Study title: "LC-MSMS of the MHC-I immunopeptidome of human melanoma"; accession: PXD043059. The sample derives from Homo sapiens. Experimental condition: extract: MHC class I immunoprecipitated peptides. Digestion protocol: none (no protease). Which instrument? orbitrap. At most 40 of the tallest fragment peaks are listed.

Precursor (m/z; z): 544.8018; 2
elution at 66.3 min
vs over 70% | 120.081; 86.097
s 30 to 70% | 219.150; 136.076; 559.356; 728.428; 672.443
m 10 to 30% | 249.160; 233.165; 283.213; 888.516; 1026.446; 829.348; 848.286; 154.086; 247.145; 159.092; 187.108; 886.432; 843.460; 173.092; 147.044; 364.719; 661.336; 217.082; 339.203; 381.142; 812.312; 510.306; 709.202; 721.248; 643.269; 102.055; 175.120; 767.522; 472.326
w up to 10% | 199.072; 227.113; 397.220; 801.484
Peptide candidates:
1. EASEISALIR (99%)
Mods: none; Elemental formula: C46H81N13O17; Precursor mass error: +1.6 ppm; Matched intensity: 26%; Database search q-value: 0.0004; From protein: Protein SCAF11 (SCAF11, Q99590); Location: 216-225
Fragment annotation:
86.097,immonium L/I
559.356,y5
672.443,y6
888.516,y8
173.092,a2
102.055,a1
175.120,y1
472.326,y4
801.484,y7